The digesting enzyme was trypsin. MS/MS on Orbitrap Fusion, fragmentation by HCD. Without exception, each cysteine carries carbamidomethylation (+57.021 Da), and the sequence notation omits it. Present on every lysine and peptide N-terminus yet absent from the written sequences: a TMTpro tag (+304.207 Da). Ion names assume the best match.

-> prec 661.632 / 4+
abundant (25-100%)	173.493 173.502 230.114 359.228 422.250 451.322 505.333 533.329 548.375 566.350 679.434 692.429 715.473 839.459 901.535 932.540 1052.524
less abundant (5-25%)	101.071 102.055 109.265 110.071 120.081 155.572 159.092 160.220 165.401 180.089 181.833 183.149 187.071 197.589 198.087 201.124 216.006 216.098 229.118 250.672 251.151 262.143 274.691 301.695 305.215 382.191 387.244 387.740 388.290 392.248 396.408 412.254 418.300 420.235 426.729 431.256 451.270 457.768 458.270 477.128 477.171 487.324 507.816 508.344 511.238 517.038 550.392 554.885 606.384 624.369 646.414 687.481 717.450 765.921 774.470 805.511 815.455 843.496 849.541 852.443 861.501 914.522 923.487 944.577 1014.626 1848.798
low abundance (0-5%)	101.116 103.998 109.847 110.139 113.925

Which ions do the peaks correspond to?
  451.322 y1
  508.344 y2
  692.429 y4
  805.511 y5
  765.921 y11^2
  815.455 y12^2
  392.248 b1
  505.333 b2
  715.473 b4
  901.535 b6
  1014.626 b7
  487.324 b2-H2O
  382.191 int. LMH
  511.238 int. ELMH
  101.071 immonium Q
  102.055 immonium E
  110.071 immonium H
  305.215 cleaved tag

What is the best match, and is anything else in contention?
1) SIPLEGLVQSELMHLPSGK | almost certain
Probable second peptide in the scan: IDLAGSALSGILDK, charge 3, m/z 661.07; its peaks: b2 533.329, y2 566.350, b3 646.414, y3 679.434, b4 717.450, b5 774.470, y5 849.541, b6 861.501, b7 932.540